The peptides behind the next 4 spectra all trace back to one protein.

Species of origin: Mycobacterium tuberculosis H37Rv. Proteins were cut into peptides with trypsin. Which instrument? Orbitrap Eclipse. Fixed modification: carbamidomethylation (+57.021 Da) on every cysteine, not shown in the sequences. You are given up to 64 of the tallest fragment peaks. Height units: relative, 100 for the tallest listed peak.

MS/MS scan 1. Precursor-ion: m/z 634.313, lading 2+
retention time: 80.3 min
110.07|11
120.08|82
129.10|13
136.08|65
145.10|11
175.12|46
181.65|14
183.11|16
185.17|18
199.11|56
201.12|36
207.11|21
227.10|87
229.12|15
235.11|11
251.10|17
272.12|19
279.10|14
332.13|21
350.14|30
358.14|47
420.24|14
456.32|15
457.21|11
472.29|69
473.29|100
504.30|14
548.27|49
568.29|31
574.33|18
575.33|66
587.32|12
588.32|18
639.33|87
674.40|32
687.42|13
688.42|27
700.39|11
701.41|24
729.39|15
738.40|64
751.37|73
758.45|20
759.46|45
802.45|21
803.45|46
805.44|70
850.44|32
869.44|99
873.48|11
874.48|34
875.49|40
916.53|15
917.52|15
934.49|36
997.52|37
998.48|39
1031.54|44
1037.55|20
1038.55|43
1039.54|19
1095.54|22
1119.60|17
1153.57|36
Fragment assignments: [(175.12, "y1"), (568.29, "y4"), (639.33, "y5"), (738.40, "y6"), (869.44, "y7"), (998.48, "y8"), (1095.54, "y9"), (548.27, "y9^2"), (504.30, "y4-64"), (575.33, "y5-64"), (674.40, "y6-64"), (805.44, "y7-64"), (934.49, "y8-64"), (145.10, "a2"), (358.14, "internal PEM"), (120.08, "immonium F")]
Best match: ATPEMVAFM(ox)VR
How sure: 99%
Other possibilities: none
Looks chimeric with: DGVFVGYQLDR [z=2] - b3 272.12, y6 751.37, y7 850.44, y8 997.52

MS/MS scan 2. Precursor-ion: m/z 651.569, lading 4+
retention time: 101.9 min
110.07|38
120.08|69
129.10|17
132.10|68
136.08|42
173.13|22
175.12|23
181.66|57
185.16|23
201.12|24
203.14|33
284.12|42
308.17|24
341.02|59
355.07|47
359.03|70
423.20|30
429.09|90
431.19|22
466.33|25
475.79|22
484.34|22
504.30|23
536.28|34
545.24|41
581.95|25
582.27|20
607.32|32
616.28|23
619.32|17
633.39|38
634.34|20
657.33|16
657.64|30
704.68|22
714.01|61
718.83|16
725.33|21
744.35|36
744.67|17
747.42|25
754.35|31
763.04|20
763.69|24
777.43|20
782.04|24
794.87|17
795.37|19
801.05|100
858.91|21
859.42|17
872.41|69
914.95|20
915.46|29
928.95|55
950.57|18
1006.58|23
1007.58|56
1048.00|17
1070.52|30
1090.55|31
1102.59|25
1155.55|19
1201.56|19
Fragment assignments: [(132.10, "y1"), (203.14, "y2"), (308.17, "b3"), (423.20, "b4"), (536.28, "b5"), (607.32, "b6"), (777.43, "b8"), (754.35, "b14^2"), (872.41, "b16^2"), (581.95, "b16^3"), (928.95, "b17^2"), (1070.52, "b20^2"), (714.01, "b20^3"), (763.04, "b21^3"), (782.04, "b22^3"), (801.05, "b23^3"), (794.87, "b15-18^2"), (284.12, "internal PGE"), (431.19, "internal PGEF"), (545.24, "internal PGEFGG"), (110.07, "immonium H"), (120.08, "immonium F"), (795.37, "b15-18^2 iso1")]
Best match: LGHDLAGLDDFHESVHLPGEFGGAL
How sure: 99%
Other possibilities: none

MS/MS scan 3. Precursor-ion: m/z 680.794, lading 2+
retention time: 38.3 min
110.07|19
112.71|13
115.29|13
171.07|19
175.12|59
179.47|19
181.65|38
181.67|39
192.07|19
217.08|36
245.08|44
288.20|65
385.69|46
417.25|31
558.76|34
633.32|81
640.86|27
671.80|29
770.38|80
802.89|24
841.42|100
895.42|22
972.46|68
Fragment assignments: [(175.12, "y1"), (288.20, "y2"), (417.25, "y3"), (633.32, "y5"), (770.38, "y6"), (385.69, "y6^2"), (841.42, "y7"), (972.46, "y8"), (558.76, "y10^2"), (245.08, "b2"), (217.08, "a2"), (671.80, "precursor-18^2"), (110.07, "immonium H")]
Best match: DEGSMAHTDELR
How sure: 99%
Other possibilities: none

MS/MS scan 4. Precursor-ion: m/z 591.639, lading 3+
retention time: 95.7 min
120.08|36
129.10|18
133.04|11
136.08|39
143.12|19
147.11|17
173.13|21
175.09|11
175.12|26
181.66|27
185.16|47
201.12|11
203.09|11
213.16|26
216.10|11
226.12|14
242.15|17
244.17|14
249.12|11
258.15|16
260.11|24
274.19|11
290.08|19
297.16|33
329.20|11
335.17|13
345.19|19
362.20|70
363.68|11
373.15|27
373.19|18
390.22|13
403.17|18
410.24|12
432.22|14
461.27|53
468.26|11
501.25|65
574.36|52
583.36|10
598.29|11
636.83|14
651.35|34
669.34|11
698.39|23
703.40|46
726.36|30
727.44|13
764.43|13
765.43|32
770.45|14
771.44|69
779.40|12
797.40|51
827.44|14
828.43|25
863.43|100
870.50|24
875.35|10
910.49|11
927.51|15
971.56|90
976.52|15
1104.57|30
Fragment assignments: [(147.11, "y1"), (362.20, "y3"), (461.27, "y4"), (574.36, "y5"), (703.40, "y6"), (863.43, "y7"), (432.22, "y7^2"), (976.52, "y8"), (1104.57, "y10"), (636.83, "y12^2"), (203.09, "b2"), (260.11, "b3"), (373.19, "b4"), (501.25, "b5"), (598.29, "b6"), (669.34, "b7"), (726.36, "b8"), (797.40, "b9"), (910.49, "b10"), (129.10, "y1-18"), (258.15, "y2-17"), (779.40, "b9-18"), (175.09, "a2"), (345.19, "a4"), (185.16, "internal IV-28"), (213.16, "internal IV"), (216.10, "internal SQ"), (226.12, "internal QP"), (242.15, "internal LQ"), (290.08, "internal CE"), (297.16, "internal QPA"), (403.17, "internal ICE"), (410.24, "internal LQPA"), (133.04, "immonium C(cam)")]
Best match: MAGLQPAGAICEIVSQK
How sure: 99%
Other possibilities: none

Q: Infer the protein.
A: Riboflavin biosynthesis protein RibBA (ribBA, P9WHF1).

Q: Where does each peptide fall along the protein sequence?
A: ATPEMVAFMVR (41-51), MAGLQPAGAICEIVSQK (154-170), DEGSMAHTDELR (171-182), LGHDLAGLDDFHESVHLPGEFGGAL (401-425).

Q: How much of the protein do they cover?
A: The covered part amounts to 65 of 425 residues (15%).